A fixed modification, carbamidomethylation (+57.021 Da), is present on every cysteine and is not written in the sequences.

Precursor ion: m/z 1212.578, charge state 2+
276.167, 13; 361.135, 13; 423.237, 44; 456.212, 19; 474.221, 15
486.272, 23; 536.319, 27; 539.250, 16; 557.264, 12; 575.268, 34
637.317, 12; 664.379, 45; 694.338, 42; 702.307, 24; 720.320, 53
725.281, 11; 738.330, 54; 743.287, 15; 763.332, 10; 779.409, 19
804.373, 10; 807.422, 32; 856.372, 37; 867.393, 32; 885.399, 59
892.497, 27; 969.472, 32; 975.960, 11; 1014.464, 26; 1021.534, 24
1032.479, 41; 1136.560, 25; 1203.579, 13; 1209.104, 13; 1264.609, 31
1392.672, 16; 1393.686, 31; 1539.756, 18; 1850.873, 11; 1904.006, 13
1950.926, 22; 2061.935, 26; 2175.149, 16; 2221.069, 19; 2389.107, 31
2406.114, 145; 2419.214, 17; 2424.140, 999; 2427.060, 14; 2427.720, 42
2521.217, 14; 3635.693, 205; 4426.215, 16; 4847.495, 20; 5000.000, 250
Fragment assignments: 276.167: y2; 423.237: y3; 536.319: y4; 664.379: y5; 779.409: y6; 892.497: y7; 1021.534: y8; 1136.560: y9; 1264.609: y10; 1392.672: y11; 1539.756: y12; 1950.926: y15; 975.960: y15(2+); 361.135: b4; 474.221: b5; 575.268: b6; 738.330: b7; 885.399: b8; 1032.479: b9; 456.212: b5-H2O; 557.264: b6-H2O; 720.320: b7-H2O; 867.393: b8-H2O; 1014.464: b9-H2O; 1203.579: parent-H2O(2+); 2424.140: parent
What it could be: {"SDGTLTYFFQQDELDQLFTR": "99%"}
Modifications: none
Bond coverage: 15 of 19
Protein: tRNA N(3)-methylcytidine methyltransferase (XAT740_LOCUS14555, A0A814IKH8)
Precursor neutral mass: 2423.141 Da

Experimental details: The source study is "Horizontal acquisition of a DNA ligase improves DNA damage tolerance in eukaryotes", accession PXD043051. The sample derives from Adineta vaga. The sample: material: whole animal soluble protein extract. The proteins were cleaved with trypsin. The instrument was timsTOF Pro.